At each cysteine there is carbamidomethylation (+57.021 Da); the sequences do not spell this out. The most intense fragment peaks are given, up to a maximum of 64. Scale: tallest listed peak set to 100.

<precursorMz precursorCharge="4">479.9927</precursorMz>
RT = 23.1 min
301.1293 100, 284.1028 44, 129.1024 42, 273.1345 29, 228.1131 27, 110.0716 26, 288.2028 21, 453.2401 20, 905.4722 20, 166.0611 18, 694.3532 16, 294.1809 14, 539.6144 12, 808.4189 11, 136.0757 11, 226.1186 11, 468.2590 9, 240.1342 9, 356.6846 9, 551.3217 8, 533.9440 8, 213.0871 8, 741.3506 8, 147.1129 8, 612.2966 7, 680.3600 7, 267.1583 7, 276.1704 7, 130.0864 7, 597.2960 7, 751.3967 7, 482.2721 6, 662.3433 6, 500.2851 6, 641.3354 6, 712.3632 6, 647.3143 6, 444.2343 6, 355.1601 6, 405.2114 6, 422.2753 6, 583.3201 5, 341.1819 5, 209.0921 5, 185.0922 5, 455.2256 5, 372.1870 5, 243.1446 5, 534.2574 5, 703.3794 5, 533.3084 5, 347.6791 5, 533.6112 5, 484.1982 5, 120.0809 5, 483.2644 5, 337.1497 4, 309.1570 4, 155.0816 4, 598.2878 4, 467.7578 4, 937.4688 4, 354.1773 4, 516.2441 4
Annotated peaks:
- 147.11: y1
- 294.18: y2
- 422.28: y3
- 551.32: y4
- 680.36: y5
- 751.40: y6
- 808.42: y7
- 905.47: y8
- 453.24: y8++
- 539.61: y14+++
- 301.13: b2
- 129.10: y1-H2O
- 130.09: y1-NH3
- 276.17: y2-H2O
- 533.31: y4-H2O
- 267.16: y4-H2O++
- 444.23: y8-H2O++
- 273.13: a2
- 155.08: int(PG)
- 185.09: int(PD-CO)
- 213.09: int(PD)
- 226.12: int(PGA)
- 243.14: int(KN)
- 341.18: int(PDK)
- 354.18: int(NKE-H2O)
- 355.16: int(EPGA)
- 372.19: int(NKE)
- 405.21: int(EKF)
- 455.23: int(PDKN)
- 500.29: int(KNKE)
- 534.26: int(EEKF)
- 583.32: int(PDKNK)
- 612.30: int(PGAEEK)
- 712.36: int(PDKNKE)
- 110.07: Imm-H
- 120.08: Imm-F
- 136.08: Imm-Y
Putative peptide: YHPDKNKEPGAEEKFK [high]
PTMs: none
Elemental formula: C86H129N23O27
Mass error: -0.6 ppm
Share of listed intensity explained: 64%
Bonds covered: 9 of 15
Protein match: DnaJ homolog subfamily B member 1 (DNAJB1, P25685)
Residues: 31-46
Protein's organism: Homo sapiens
Order taken from the database: Y1-H2, P3-E8

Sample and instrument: Sample from Homo sapiens. Proteins were proteolysed with trypsin. Precursors were fragmented using HCD.